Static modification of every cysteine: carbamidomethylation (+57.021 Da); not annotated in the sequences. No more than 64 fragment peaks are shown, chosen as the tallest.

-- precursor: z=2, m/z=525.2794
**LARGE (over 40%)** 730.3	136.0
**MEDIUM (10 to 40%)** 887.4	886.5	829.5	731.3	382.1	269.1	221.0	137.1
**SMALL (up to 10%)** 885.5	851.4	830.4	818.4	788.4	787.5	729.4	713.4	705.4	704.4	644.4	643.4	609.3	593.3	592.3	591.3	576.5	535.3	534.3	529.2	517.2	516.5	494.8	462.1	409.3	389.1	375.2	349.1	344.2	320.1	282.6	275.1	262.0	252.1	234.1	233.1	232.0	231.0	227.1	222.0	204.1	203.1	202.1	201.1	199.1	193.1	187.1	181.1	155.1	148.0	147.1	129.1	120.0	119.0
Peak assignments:
155.1 y1 +K[Label:13C(6)15N(2)]
269.1 y2 +N
382.1 y3 +L
529.2 y4 +F
643.4 y5 +N
730.3 y6 +S
829.5 y7 +V
886.5 y8 +G
221.0 b2 +YG
320.1 b3 +V
252.1 y2-NH3
713.4 y6-NH3
203.1 b2-H2O
389.1 b4-H2O
193.1 a2
120.0 Imm-F
644.4 y5 isotope
731.3 y6 isotope
830.4 y7 isotope
887.4 y8 isotope
Peptide: YGVSNFLNK[Label:13C(6)15N(2)]
Assignment confidence: 99%
Modifications: a heavy SILAC label on K9
Chemical formula: C42[13C]6H72N10[15N]2O14
Theoretical neutral mass: 1048.5433 Da
Intensity explained: 47%
Bonds covered: 8 of 8
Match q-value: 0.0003
From protein: Transaminated amino acid decarboxylase (ARO10, Q06408)
Protein positions: 268-276
Organism: Saccharomyces cerevisiae
Precursor neutral mass: 1048.544 Da
Stretches of unproven order: none

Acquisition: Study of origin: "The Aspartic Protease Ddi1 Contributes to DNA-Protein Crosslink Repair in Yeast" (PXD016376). Sample from Saccharomyces cerevisiae. Chromatin pellets in 8 M urea, reduced/alkylated, Benzonase plus LysC then trypsin digestion, C18 desalting; 50 cm C18 nano-LC (nLC1000) on Orbitrap Fusion, HCD/EThcD fragmentation, ion-trap MS/MS, SILAC quantification. Conditions of this sample: material: chromatin fraction. The protein sample was treated with trypsin for digestion. The instrument was Orbitrap Fusion, and the fragmentation method was HCD. Low-resolution MS/MS; allow 0.5 m/z on fragment masses.